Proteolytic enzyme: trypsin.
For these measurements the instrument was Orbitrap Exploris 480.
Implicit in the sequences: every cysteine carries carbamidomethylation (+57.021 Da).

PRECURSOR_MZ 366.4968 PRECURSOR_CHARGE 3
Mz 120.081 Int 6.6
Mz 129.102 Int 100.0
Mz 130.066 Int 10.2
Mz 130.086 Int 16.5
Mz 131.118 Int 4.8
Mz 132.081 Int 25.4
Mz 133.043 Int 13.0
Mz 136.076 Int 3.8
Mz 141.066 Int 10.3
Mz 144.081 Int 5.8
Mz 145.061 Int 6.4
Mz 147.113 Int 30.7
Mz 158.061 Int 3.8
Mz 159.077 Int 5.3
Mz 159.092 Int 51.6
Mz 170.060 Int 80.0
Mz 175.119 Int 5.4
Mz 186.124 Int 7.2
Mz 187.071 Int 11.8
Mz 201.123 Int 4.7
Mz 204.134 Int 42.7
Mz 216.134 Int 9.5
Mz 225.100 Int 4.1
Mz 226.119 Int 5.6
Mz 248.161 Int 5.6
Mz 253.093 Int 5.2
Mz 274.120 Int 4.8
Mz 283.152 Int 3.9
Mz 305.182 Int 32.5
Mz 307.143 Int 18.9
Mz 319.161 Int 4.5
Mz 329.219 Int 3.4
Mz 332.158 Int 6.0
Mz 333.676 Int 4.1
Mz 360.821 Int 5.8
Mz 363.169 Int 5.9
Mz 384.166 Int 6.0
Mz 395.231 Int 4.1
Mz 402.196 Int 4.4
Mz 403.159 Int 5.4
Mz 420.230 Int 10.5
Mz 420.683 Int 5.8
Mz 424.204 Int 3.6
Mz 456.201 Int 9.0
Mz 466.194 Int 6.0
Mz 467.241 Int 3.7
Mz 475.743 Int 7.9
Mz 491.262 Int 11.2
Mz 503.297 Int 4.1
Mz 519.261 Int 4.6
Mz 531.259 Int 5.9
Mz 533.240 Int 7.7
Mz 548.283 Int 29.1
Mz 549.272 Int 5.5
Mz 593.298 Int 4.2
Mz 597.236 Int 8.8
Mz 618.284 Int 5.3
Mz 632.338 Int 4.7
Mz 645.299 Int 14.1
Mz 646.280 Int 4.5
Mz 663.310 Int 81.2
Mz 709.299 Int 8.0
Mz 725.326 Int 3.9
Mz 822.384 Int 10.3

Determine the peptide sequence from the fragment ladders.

Precursor (3+) at m/z 366.4968: neutral mass 1096.469 Da.

From the C-terminus, the y series, with water plus one proton (19.018) as its origin:
y1 147.113: +128.095 = K
y2 204.134: +57.021 = G
y3 319.161: +115.027 = D
y4 466.194: +147.033 = M(+15.99)
y5 597.236: +131.042 = M
y6 725.326: +128.090 = K
How far from the last y ion to MH+? 372.15 = maybe W + W

So far the sequence reads <gap 372.15>KMM[Oxidation]DGK, with masses in place of the unread parts.

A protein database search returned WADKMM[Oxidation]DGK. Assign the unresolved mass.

The gap of 372.15 is WAD, calculated 372.143.
The peptide's calculated mass is 1096.468 Da.

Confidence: 90%
Also possible: WADKM[Oxidation]MDGK (prob. 5%)
Fragment matches, taking the likeliest candidate: 129.102 = y1-H2O, 159.092 = imm. W, 204.134 = y2, 147.113 = y1, 130.086 = y1-NH3, 456.201 = y8 2+, 597.236 = y5, 533.240 = y5-CH4SO, 186.124 = y2-H2O, 466.194 = y4, 363.169 = y6 2+, 360.821 = prec-NH3 3+, 420.683 = y7 2+, 319.161 = y3, 402.196 = y4-CH4SO, 725.326 = y6, 424.204 = y8-CH4SO 2+
Apparently also in the isolation window: GSKLCELCK (3+), giving 145.061 = b2, 307.143 = y2, 420.230 = y3, 549.272 = y4, 709.299 = y5, 822.384 = y6